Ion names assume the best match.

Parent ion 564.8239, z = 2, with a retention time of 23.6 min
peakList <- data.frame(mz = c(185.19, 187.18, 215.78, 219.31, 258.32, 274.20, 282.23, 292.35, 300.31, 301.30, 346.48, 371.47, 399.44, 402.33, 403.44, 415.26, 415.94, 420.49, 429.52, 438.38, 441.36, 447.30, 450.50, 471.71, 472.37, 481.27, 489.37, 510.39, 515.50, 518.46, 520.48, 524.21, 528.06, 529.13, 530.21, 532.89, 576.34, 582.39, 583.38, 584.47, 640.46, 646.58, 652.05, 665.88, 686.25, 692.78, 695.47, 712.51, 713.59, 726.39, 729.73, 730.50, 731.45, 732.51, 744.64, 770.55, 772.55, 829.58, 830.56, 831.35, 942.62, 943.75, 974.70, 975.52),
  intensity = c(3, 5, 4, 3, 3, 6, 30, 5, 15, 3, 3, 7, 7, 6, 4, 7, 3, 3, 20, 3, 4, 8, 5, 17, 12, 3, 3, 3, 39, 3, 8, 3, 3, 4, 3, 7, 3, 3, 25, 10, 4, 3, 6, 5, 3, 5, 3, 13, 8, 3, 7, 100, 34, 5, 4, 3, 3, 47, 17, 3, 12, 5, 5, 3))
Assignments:
mz,ion
420.49,y3 +QHK[Label:13C(6)15N(2)]
583.38,y4 +Y
730.50,y5 +F
829.58,y6 +V
942.62,y7 +L
471.71,y7++
515.50,y8++ +S
187.18,b2 +VS
300.31,b3 +L
399.44,b4 +V
974.70,b8
402.33,y3-H2O
712.51,y5-H2O
282.23,b3-H2O
518.46,a5
584.47,y4 isotope
731.45,y5 isotope
830.56,y6 isotope
943.75,y7 isotope
975.52,b8 isotope
Putative IDs:
  VSLVFYQHK[Label:13C(6)15N(2)]	0.99
Modified residues: a heavy SILAC label on K9; Chemical formula: C48[13C]6H81N11[15N]2O13; Explained intensity: 66%; Cleavages seen: 7 of 8; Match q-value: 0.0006; Order not shown by the fragments: Q7-H8

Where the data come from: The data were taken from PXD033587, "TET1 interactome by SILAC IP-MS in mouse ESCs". The sample was prepared from Mus musculus. Sample conditions: material: embryonic stem cells; silac mix: empty vector IP (light) vs Tet1 FLAG IP (heavy). The protein sample was treated with trypsin for digestion. Instrument: LTQ Orbitrap Velos (fragmentation by CID). Expect fragment mass errors of up to 0.5 m/z.